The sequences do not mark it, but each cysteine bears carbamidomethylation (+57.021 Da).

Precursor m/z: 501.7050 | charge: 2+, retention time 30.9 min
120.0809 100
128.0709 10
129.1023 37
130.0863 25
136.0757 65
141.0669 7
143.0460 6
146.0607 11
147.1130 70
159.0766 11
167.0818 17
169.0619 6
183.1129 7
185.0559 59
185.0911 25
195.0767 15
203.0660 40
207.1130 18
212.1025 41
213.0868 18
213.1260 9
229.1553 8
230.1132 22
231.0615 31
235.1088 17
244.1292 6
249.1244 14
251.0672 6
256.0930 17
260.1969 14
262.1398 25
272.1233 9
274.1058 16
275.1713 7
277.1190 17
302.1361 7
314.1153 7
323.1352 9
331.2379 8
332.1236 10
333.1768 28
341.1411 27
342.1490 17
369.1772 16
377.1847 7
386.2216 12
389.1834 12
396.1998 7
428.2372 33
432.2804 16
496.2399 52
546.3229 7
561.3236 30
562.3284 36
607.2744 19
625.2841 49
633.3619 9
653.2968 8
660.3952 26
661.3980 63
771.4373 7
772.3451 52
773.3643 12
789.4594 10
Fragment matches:
mz,ion
147.1130,y1 +K
262.1398,y2 +D
333.1768,y3 +A
496.2399,y4 +Y
625.2841,y5 +E
772.3451,y6 +F
231.0615,b2 +DD
129.1023,y1-H2O
130.0863,y1-NH3
244.1292,y2-H2O
607.2744,y5-H2O
203.0660,a2
207.1130,internal YA-CO
235.1088,internal YA
249.1244,internal FE-CO
277.1190,internal FE
120.0809,immonium F
136.0757,immonium Y
Best hit: DDFEYADK
Reliability: 99%
PTMs: none
Elemental formula: C44H59N9O18
Explained intensity: 47%
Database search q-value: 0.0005
Protein: DNA, SC012 (AO090012000046, Q2UDS8)
Precursor neutral mass: 1001.395 Da
Order not fixed by the main ion series: none

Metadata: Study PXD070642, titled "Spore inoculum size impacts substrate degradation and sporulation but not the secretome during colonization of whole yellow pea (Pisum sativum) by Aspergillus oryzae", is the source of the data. The study's record names Lathyrus oleraceus and Aspergillus oryzae RIB40. Sample details: material: aqueous extract of colonized pea; time: 7 days; medium: whole yellow pea (solid-state fermentation). Enzyme used for proteolysis: trypsin. Acquisition instrument: Orbitrap Exploris 480.